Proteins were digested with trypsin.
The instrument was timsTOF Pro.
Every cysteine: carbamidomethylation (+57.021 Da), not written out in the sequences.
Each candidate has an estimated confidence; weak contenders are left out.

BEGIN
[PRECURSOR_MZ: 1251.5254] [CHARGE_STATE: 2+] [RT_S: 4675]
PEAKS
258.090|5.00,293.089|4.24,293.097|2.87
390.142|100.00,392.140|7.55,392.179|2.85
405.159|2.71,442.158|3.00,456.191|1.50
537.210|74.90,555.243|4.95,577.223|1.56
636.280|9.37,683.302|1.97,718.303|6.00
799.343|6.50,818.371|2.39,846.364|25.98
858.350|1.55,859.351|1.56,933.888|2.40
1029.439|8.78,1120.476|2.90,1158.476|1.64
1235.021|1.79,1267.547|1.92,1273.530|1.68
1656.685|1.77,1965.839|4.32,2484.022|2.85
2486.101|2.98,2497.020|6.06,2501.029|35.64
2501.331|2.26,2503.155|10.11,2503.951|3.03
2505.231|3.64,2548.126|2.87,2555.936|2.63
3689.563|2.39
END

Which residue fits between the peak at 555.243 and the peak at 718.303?
The difference is 163.060, which corresponds to tyrosine (Y), residue mass 163.063.

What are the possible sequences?
IYDYYQPSDQAETEYVFPCN (0.99)

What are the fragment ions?
int(PC)	258.090
y_2	293.089
y_3	390.142
b_3	392.179
int(FPC)	405.159
int(YDY)	442.158
y_4	537.210
b_4	555.243
y_5	636.280
b_5	718.303
y_6	799.343
a_6	818.371
b_6	846.364
y_8	1029.439
y_9	1158.476
b_10	1273.530
y_14	1656.685
b_16	1965.839